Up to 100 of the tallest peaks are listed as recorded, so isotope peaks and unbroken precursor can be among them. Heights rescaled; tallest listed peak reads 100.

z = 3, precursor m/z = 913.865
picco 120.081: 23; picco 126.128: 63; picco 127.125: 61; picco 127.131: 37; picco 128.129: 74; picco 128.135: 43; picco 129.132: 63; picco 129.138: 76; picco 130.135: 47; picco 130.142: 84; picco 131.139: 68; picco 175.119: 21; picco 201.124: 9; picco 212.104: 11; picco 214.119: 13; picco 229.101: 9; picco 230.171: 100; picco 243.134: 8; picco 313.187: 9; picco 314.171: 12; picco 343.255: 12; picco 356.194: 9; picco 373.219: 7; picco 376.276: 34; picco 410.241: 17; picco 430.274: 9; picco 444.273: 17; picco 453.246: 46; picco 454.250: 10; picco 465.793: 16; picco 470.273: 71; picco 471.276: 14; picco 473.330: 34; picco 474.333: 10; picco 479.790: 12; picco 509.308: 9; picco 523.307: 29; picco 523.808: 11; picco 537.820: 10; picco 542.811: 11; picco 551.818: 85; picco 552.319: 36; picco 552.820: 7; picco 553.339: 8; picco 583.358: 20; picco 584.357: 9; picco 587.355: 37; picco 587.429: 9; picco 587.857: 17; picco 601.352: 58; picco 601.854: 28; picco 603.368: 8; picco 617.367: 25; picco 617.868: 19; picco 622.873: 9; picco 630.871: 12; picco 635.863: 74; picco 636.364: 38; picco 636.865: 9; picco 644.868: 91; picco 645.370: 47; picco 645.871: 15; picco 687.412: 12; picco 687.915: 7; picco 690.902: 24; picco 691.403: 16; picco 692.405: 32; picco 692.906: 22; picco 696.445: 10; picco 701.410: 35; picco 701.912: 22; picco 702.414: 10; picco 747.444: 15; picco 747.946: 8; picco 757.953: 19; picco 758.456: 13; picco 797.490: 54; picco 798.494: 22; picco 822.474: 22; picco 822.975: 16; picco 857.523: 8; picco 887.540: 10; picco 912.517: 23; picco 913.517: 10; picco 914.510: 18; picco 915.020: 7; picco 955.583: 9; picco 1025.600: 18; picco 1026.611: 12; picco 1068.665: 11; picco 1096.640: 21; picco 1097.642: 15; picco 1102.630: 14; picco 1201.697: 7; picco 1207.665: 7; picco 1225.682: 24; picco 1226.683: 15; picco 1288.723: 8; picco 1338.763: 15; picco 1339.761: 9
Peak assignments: y1 +R 175.12, y3 +PT 373.22, y4 +P 470.27, y5 +L 583.36, y6 +I 696.45, y7 +T 797.49, y9 +LD 1025.60, y10 +A 1096.64, y11 +E 1225.68, y12 +L 1338.76, b1 +[TMT6plex]-K[TMT6plex] 587.43, b4 +EGN 887.54, b4^2 444.27, b5^2 +A 479.79, b6^2 +S 523.31, b7 +G 1102.63, b7^2 551.82, b8 +V 1201.70, b8^2 601.35, b9 +S 1288.72, b9^2 644.87, b10^2 +L 701.41, b11^2 +L 757.95, b12^2 +E 822.47, y3-NH3 356.19, y4-NH3 453.25, y11-H2O 1207.67, b7-H2O^2 542.81, b9-H2O^2 635.86, b10-H2O^2 692.41, int SL 201.12, int LE 243.13, int LEA 314.17, whole tag 230.17, reporter 126.13, reporter 127.13, reporter 127.13, reporter 128.13, reporter 128.14, reporter 129.13, reporter 129.14, reporter 130.14, reporter 130.14, reporter 131.14, y4-NH3 iso1 454.25, y4 iso1 471.28, b6^2 iso1 523.81, b7^2 iso1 552.32, b7^2 iso2 552.82, y5 iso1 584.36, b8^2 iso1 601.85, b9-H2O^2 iso1 636.36, b9-H2O^2 iso2 636.87, b9^2 iso1 645.37, b9^2 iso2 645.87, b10-H2O^2 iso1 692.91, b10^2 iso1 701.91, b10^2 iso2 702.41, b11^2 iso1 758.46, y7 iso1 798.49, b12^2 iso1 822.98, y9 iso1 1026.61, y10 iso1 1097.64, y11 iso1 1226.68, y12 iso1 1339.76
Candidate: [TMT6plex]-K[TMT6plex]EGNASGVSLLEALDTILPPTR (99%)
Chemical formula: C115[13C]8H209N29[15N]2O38 | Explained intensity: 79% | Protein's organism: Mus musculus | Residues whose order the peaks leave open: E2-N4, L14-D15, P20-T21

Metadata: This sample is of Mus musculus origin. Experimental condition: material: skeletal muscle. Protease used: trypsin. MS instrument: Q Exactive HF.